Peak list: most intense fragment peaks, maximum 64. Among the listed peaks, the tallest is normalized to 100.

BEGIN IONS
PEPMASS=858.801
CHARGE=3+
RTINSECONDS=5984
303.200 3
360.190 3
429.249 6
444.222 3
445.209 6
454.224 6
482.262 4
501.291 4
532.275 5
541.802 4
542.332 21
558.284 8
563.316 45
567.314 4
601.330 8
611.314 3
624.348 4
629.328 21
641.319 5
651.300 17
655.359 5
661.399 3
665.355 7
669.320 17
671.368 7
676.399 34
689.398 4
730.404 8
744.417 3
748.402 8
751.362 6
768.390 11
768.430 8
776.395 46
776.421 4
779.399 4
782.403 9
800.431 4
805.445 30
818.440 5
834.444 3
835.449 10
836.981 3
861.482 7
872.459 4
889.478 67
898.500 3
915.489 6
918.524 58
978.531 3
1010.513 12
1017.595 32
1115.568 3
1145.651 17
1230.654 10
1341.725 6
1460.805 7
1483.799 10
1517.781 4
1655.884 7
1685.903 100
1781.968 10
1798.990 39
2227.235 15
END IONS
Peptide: AEFPLAFIPELNSQVLELPYVGK (prob. 0.99)
Calculated monoisotopic mass: 2573.3781 Da
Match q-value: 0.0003
Precursor neutral mass: 2573.381 Da
Fragment matches:
| m/z | ion |
|---|---|
| 1685.903 | y15 |
| 889.478 | b8 |
| 918.524 | y8 |
| 776.395 | b7 |
| 563.316 | y5 |
| 1798.990 | y16 |
| 676.399 | y6 |
| 1017.595 | y9 |
| 805.445 | y7 |
| 542.332 | int. PLAFI |
| 629.328 | b6 |
| 1145.651 | y10 |
| 669.320 | int. PELNSQ |
| 2227.235 | y20 |
| 1781.968 | y16-NH3 |
| 748.402 | a7 |
| 558.284 | b5 |
| 730.404 | y13 2+ |
| 601.330 | a6 |
| 861.482 | a8 |
| 665.355 | y12-NH3 2+ |
| 429.249 | int. FPLA |
| 445.209 | b4 |
| 1115.568 | b10 |
| 303.200 | y3 |
| 834.444 | y15-H2O 2+ |
| 360.190 | int. PYV |
| 611.314 | b6-H2O |

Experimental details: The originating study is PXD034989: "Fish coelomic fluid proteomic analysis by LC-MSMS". The peptides result from digestion with trypsin. Measured on timsTOF Pro.